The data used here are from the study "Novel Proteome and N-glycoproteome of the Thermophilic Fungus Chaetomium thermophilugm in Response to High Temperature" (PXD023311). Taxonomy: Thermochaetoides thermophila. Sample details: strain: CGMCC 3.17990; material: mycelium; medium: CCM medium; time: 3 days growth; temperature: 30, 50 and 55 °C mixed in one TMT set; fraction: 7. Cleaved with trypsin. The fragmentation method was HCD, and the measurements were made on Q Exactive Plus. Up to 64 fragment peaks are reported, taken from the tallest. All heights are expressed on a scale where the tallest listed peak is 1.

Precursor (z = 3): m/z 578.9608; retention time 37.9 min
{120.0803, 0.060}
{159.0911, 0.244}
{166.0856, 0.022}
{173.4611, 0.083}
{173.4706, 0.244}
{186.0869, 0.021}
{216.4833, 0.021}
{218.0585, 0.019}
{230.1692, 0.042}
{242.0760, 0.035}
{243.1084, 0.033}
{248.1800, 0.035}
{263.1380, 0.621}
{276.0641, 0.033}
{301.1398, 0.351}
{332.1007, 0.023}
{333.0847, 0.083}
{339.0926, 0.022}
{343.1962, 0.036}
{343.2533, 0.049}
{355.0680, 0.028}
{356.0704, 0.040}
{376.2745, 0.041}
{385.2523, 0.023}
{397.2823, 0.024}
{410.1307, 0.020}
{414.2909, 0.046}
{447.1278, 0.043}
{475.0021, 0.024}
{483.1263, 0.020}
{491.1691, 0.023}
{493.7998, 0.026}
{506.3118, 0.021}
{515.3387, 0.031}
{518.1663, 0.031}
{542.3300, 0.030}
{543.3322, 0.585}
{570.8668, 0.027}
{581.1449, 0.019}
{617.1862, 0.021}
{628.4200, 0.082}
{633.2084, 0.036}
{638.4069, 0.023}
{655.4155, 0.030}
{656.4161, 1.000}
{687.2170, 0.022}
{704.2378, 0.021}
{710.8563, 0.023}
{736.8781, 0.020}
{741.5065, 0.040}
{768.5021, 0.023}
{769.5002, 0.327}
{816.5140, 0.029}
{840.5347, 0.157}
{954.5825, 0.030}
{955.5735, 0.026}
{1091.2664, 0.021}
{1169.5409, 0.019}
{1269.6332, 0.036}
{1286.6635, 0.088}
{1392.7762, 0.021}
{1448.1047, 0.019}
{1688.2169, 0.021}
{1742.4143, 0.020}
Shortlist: {"[+229.1629]-LAELIANGC[+57.0215]DWPF": "99%"}
PTMs: a TMT 6/10/11-plex tag on the N-terminus and carbamidomethylation on C9 | Elemental formula: C77[13C]4H120N17[15N]O22S | Theoretical neutral mass: 1733.8650 Da | Explained intensity: 70% | Cleavages seen: 10 of 12 | Taxon: Chaetomium thermophilum | Observed mass: 1733.861 Da | Order taken from the database: G8-D10
Fragment assignments: 120.0803 imm. F, 159.0911 imm. W, 166.0856 y1, 186.0869 int. AN, 218.0585 int. GC[+57.0215], 230.1692 intact tag, 243.1084 int. ANG, 263.1380 y2, 276.0641 int. C[+57.0215]D, 332.1007 int. NGC[+57.0215], 333.0847 int. GC[+57.0215]D, 343.2533 b1, 414.2909 b2, 447.1278 int. NGC[+57.0215]D, 515.3387 a3, 543.3322 b3, 628.4200 a4, 638.4069 b4-H2O, 656.4161 b4, 741.5065 a5, 769.5002 b5, 840.5347 b6, 954.5825 b7, 1269.6332 b10-NH3, 1286.6635 b10